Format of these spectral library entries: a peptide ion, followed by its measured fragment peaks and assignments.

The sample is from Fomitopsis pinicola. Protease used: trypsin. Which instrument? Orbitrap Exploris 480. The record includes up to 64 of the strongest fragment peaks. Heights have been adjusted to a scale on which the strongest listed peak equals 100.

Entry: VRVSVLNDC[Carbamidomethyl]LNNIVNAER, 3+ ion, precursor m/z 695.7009
BEGIN PEAKS
120.081  11.2% = b2-NH3 2+
129.102  8.6%
133.044  7.9% = immonium C(cam)
136.076  25.7%
139.918  5.7%
166.230  5.7%
174.525  5.2%
175.120  15.6% = y1
189.272  5.0%
221.327  5.6%
226.546  100.0%
290.153  5.1%
375.198  7.0% = y3
442.258  7.0% = b8 2+
450.768  6.2%
477.863  5.5%
489.243  19.1% = y4
507.769  6.2%
541.345  17.6% = b5
588.311  40.4% = y5
622.752  6.5%
654.429  18.1% = b6
655.443  7.3%
701.397  16.2% = y6
740.888  5.6% = b13-NH3 2+
768.478  10.3% = b7
815.435  21.2% = y7
883.516  25.8% = b8
884.490  8.1%
912.452  14.4% = y8-NH3
913.471  6.6%
929.477  26.2% = y8
952.519  14.6%
992.370  5.6%
1014.533  12.7%
1042.551  7.9% = y9
1043.543  15.3% = b9
1128.619  8.9% = a10
1156.633  6.0% = b10
1348.982  6.8%
1423.958  6.6%
END PEAKS
Certainty: almost certain

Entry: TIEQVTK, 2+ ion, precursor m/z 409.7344
BEGIN PEAKS
120.081  2.9%
129.102  34.2% = y1-H2O
130.087  7.7% = y1-NH3
131.118  3.7%
136.076  20.7%
142.123  5.8%
143.022  2.5%
143.118  11.2%
147.113  18.3% = y1
148.285  2.6%
158.093  4.9%
159.076  3.0%
166.523  2.6%
169.134  4.6%
171.114  3.0%
173.092  3.9%
173.129  4.0% = internal VT-CO
175.119  13.8%
187.144  100.0% = a2
201.123  3.9% = internal VT
208.107  3.0%
215.140  7.3% = b2
225.021  4.2%
226.119  4.5%
226.551  32.9%
229.118  3.1%
230.151  4.5% = y2-H2O
235.145  4.2%
240.099  7.0% = internal EQ-H2O
244.166  8.0%
248.161  15.5% = y2
258.109  11.3% = internal EQ
270.113  2.5%
305.593  3.0%
311.169  3.1%
315.202  6.5%
317.279  3.1%
334.767  2.8%
339.166  3.9% = internal EQV-H2O
347.229  11.3% = y3
348.699  2.7%
357.176  3.6% = internal EQV
359.213  2.8% = y6 2+
393.837  3.8%
457.275  2.9% = y4-H2O
458.250  2.9%
469.277  4.3%
586.318  13.3% = y5-H2O
604.331  36.9% = y5
612.309  3.6%
717.411  6.4% = y6
721.832  2.6%
736.348  3.5%
END PEAKS
Certainty: highly likely

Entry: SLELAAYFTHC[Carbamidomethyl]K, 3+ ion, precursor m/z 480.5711
BEGIN PEAKS
120.080  10.1% = immonium F
121.425  1.8%
129.102  3.0% = y1-H2O
136.076  59.3% = immonium Y
173.129  23.4% = a2
175.120  7.1%
187.108  2.4%
197.128  2.6%
201.123  3.5% = b2
215.139  7.7%
221.093  2.3%
226.533  8.9%
226.565  11.6%
243.133  3.8%
249.160  44.0%
271.181  2.3%
277.154  8.9%
288.204  15.1%
307.144  4.3% = y2
320.158  2.0%
334.178  6.6%
399.222  3.1%
417.248  4.0%
444.203  2.6% = y3
466.742  1.9%
530.332  16.8%
551.429  2.0%
629.403  6.8%
686.419  100.0%
692.318  3.9% = y5
849.483  38.3%
855.382  3.7% = y6
926.424  3.3% = y7
997.431  3.5%
END PEAKS
Certainty: almost certain